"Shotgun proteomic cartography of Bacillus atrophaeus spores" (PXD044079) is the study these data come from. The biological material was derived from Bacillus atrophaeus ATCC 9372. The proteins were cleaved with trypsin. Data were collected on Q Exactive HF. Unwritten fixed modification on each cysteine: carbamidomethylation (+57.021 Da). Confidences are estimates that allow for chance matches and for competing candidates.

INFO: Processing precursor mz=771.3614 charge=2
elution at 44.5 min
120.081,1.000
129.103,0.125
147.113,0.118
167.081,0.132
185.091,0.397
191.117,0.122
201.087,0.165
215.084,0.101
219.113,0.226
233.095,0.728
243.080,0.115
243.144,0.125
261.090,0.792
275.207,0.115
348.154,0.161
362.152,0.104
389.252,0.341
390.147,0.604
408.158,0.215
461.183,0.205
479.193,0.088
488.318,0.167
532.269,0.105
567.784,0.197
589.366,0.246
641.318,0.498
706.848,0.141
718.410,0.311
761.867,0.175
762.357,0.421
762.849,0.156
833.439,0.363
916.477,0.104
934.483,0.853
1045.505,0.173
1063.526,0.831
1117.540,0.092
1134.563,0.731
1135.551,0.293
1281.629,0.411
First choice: EMFAETDETVNKK
Estimated probability: 99%
Next best: none
Elemental formula: C65H104N16O25S | Calculated monoisotopic mass: 1540.7079 Da | Precursor error: +0.2 ppm | Backbone bonds with an ion: 11 of 12 | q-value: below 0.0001 | Source protein: Triosephosphate isomerase (tpiA, A0ABM5M187) | Residues: 100-112 | Organism: Bacillus atrophaeus | Observed mass: 1540.708 Da
Fragment assignments:
ion	m/z
imm. F	120.081
y1-H2O	129.103
y1	147.113
int. FA-CO	191.117
int. AE	201.087
int. FA	219.113
a2	233.095
b2-H2O	243.080
int. NK	243.144
b2	261.090
y2	275.207
int. FAE	348.154
y3	389.252
b3-H2O	390.147
b3	408.158
b4-H2O	461.183
b4	479.193
y4	488.318
y9 2+	532.269
y10 2+	567.784
y5	589.366
y11 2+	641.318
y6	718.410
prec-H2O 2+	762.357
prec-NH3 2+	762.849
y7	833.439
y8-H2O	916.477
y8	934.483
y9-H2O	1045.505
y9	1063.526
y10-NH3	1117.540
y10	1134.563
y11	1281.629